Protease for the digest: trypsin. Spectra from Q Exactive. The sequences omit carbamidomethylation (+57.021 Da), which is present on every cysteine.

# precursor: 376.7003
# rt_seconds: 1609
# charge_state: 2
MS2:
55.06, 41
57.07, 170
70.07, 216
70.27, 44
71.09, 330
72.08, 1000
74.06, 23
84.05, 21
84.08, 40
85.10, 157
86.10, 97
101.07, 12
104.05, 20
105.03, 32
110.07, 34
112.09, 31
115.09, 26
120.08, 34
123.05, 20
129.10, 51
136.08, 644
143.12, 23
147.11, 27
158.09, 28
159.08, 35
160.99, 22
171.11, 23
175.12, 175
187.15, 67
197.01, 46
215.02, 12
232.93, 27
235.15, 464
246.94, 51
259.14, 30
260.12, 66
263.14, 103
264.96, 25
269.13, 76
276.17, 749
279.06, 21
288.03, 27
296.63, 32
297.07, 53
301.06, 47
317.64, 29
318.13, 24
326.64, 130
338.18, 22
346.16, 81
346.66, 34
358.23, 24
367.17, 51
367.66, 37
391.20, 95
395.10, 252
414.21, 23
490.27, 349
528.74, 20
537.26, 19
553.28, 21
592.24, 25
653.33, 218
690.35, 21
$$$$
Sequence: YVQSAGK
Confidence in the match: 55%
Competing matches: other (confidence 45%)
Precursor neutral mass: 751.386 Da
Annotated peaks:
147.11  y1
490.27  y5
263.14  b2
391.20  b3
129.10  y1-H2O
235.15  a2
72.08  Imm-V
84.05  Imm-Q-NH3
84.08  Imm-K-NH3
101.07  Imm-Q
136.08  Imm-Y